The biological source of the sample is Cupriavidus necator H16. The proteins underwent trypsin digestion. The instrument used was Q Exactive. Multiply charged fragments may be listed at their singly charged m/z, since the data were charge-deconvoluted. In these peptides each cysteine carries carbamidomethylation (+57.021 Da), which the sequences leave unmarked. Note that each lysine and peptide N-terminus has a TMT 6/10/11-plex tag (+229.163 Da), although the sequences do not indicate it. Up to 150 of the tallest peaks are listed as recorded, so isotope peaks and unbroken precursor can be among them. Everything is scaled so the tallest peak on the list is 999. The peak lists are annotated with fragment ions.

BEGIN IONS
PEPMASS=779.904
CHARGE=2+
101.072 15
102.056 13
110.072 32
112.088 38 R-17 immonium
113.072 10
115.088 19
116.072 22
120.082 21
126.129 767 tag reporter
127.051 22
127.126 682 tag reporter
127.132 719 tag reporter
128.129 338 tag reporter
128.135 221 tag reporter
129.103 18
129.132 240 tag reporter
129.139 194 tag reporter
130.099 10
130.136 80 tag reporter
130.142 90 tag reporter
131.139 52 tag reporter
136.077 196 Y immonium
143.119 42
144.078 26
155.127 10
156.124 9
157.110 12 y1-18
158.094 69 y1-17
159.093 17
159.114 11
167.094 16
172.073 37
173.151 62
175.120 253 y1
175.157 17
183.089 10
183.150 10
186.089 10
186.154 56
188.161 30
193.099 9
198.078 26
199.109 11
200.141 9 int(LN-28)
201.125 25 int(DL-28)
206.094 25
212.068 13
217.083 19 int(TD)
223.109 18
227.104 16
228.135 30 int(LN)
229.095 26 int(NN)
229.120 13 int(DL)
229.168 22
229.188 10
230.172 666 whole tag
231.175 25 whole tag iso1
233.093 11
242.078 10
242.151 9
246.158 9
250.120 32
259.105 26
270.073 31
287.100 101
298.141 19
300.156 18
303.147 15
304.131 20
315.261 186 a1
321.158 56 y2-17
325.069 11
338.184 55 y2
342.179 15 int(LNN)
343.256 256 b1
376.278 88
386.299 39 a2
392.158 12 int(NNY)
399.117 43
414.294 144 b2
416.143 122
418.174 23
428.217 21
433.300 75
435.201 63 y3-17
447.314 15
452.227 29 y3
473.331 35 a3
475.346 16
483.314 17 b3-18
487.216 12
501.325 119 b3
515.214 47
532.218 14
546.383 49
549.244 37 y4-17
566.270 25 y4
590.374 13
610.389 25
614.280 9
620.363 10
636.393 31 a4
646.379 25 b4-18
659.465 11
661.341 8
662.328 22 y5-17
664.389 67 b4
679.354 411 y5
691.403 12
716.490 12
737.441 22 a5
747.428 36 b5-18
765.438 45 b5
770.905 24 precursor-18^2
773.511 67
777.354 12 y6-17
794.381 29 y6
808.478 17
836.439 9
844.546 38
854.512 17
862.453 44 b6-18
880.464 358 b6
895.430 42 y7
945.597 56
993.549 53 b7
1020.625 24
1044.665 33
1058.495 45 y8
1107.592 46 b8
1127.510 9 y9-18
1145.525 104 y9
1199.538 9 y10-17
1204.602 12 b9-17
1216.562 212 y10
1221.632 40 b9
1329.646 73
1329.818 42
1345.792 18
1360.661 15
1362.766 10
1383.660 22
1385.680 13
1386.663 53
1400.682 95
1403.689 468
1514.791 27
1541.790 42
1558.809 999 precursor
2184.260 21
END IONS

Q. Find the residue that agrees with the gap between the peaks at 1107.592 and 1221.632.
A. The distance between the peaks is 114.040, which fits the residue mass of asparagine (N), 114.043.

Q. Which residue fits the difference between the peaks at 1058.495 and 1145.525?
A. The two peaks differ by 87.030; this matches serine (S), residue mass 87.032.

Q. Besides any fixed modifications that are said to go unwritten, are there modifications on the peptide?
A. No, nothing to report.

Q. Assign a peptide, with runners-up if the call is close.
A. LASYTDLNNYR
Estimated confidence: very strong

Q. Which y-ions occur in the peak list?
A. y1, y2, y3, y4, y5, y6, y7, y8, y9 and y10.

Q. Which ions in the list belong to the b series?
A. b1, b2, b3, b4, b5, b6, b7, b8 and b9.

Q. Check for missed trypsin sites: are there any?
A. No missed sites.